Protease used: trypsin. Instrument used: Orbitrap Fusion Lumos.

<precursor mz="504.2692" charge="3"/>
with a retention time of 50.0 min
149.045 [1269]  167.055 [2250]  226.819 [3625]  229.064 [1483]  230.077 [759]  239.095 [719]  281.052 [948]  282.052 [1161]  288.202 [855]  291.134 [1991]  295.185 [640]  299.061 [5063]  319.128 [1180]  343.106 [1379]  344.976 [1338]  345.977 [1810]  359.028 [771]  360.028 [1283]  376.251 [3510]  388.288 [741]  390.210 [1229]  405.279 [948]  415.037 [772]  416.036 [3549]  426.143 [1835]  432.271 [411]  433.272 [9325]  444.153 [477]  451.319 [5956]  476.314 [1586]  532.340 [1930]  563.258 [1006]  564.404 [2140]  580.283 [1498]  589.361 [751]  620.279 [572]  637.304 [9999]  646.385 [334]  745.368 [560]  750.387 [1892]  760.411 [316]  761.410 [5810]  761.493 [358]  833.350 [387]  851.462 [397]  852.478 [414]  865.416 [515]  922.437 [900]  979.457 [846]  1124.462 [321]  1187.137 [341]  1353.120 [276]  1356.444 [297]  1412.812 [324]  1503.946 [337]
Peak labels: [(390.210, "y3 +QSR"), (580.283, "y4 +W[+3.9949]"), (637.304, "y5 +G"), (750.387, "y6 +I"), (865.416, "y7 +D"), (922.437, "y8 +G"), (979.457, "y9 +G"), (433.272, "b1 +[+304.2071]-Q"), (532.340, "b2 +V"), (589.361, "b3 +G"), (646.385, "b4 +G"), (761.410, "b5 +D"), (563.258, "y4-NH3"), (620.279, "y5-NH3"), (405.279, "a1"), (230.077, "internal-GGD")]
Sequence: [+304.2071]-QVGGDIGW[+3.9949]QSR
Estimated probability: 0.90
PTMs: a TMTpro tag on the N-terminus and oxidation to kynurenine on W8; Monoisotopic mass: 1509.7860 Da; Explained intensity: 42%; Bond coverage: 8 of 10; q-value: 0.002; Protein: peptidylprolyl isomerase (ppiD, Q6MRQ5); Protein positions: 177-187